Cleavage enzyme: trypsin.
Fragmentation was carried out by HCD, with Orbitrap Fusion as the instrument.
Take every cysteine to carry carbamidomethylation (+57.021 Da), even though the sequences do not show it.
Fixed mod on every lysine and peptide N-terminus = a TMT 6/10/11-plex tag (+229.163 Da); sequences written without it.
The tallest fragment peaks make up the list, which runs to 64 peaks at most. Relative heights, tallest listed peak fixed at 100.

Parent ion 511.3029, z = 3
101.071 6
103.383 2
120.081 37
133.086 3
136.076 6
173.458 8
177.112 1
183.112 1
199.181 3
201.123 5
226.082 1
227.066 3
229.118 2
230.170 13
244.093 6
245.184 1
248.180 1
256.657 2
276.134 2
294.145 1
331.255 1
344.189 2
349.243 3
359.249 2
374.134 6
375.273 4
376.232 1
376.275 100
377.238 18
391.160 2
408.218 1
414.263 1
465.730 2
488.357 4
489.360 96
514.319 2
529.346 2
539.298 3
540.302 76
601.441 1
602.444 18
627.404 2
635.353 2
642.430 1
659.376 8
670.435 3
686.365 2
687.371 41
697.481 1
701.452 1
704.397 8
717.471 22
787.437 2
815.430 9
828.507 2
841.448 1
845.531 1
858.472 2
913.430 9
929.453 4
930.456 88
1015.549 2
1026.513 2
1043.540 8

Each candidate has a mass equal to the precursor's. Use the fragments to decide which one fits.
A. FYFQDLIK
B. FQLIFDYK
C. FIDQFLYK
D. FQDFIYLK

Candidate A.

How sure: 99%
Annotation: 101.071 = imm(Q), 120.081 = imm(F), 136.076 = imm(Y), 201.123 = internal-DL-28, 229.118 = internal-DL, 230.170 = tag ion, 244.093 = internal-QD, 245.184 = y2^2, 276.134 = internal-FQ, 349.243 = a1, 359.249 = y1-17, 376.275 = y1, 377.238 = b1, 391.160 = internal-FQD, 414.263 = y5-18^2, 489.360 = y2, 540.302 = b2, 602.444 = y3, 659.376 = a3, 687.371 = b3, 717.471 = y4, 787.437 = a4, 815.430 = b4, 828.507 = y5-17, 845.531 = y5, 913.430 = b5-17, 930.456 = b5, 1015.549 = a6, 1026.513 = b6-17, 1043.540 = b6